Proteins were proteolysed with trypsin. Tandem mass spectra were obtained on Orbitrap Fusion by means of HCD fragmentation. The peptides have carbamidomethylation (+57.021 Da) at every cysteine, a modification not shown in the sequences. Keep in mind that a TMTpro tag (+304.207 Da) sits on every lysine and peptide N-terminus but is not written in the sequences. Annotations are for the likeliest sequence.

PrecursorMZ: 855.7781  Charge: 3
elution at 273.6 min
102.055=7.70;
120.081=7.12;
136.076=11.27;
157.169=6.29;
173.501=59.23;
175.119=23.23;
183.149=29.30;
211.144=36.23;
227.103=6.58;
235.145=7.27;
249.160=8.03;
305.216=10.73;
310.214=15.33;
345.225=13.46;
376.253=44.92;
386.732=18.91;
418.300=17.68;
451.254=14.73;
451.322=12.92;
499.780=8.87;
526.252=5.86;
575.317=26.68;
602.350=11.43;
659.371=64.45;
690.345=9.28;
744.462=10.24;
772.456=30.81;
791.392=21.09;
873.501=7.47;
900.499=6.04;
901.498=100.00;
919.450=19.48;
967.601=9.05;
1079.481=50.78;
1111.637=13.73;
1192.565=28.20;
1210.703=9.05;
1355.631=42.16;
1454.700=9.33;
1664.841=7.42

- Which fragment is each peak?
  102.055 [immonium E] | 136.076 [immonium Y] | 175.119 [y1] | 183.149 [PL-CO internal] | 211.144 [PL internal] | 227.103 [PE internal] | 305.216 [intact tag] | 310.214 [PLV internal] | 345.225 [y3] | 376.253 [b1] | 526.252 [PEGIE internal] | 575.317 [y5] | 602.350 [b3] | 659.371 [b4] | 690.345 [y6] | 744.462 [a5] | 772.456 [b5] | 791.392 [y7] | 873.501 [a6] | 901.498 [b6] | 919.450 [y8] | 1079.481 [y9] | 1111.637 [b8] | 1192.565 [y10] | 1210.703 [b9] | 1355.631 [y11] | 1454.700 [y12] | 1664.841 [y14]

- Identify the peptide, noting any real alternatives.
  1. APEGIEPLVYLCQTDTEAVR 99%

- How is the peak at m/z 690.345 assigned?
  m/z 690.345, ion y6, the last 6 residues (DTEAVR), charge 1+.

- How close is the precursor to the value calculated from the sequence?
  Against the calculated m/z of 855.7778, the error is +0.3 ppm.

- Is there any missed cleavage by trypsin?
  No, none.

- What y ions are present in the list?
  y1, y3, y5, y6, y7, y8, y9, y10, y11, y12 and y14.